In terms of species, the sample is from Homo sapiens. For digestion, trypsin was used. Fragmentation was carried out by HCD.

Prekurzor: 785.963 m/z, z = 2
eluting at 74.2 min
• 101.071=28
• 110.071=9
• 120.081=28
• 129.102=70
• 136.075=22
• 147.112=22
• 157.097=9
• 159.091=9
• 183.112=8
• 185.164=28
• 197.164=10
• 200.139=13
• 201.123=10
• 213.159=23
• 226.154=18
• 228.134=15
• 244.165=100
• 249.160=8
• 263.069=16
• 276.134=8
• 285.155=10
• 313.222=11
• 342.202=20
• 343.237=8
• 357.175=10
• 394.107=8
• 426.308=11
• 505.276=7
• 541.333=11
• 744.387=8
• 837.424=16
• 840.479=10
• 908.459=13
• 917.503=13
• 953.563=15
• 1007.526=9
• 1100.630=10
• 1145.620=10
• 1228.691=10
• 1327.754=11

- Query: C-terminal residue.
  K, lysine.

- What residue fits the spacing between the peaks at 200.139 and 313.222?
  With a residue mass of 113.084, leucine or isoleucine (L/I) matches the gap of 113.083.

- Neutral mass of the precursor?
  With 1.00728 as the proton mass, (m/z − 1.00728) × 2 = 1569.911 Da.

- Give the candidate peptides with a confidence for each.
  KALLDIADLFQVPK
Conf.: confident

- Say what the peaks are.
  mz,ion
101.07,immonium Q
120.08,immonium F
129.10,y1-H2O
147.11,y1
183.11,b2-NH3
200.14,b2
226.15,y2-H2O
228.13,QV internal
244.17,y2
276.13,FQ internal
313.22,b3
342.20,LLD internal
343.24,y3
426.31,b4
541.33,b5
840.48,b8
917.50,y8
953.56,b9
1100.63,b10
1145.62,y10
1228.69,b11
1327.75,b12
Looks chimeric with: GVQYLNEIKDSVVAGFQWATK, 3+, precursor 785.08. Ions: b2 157.10, b3 285.16, y4 505.28, y7 837.42, y8 908.46, y9 1007.53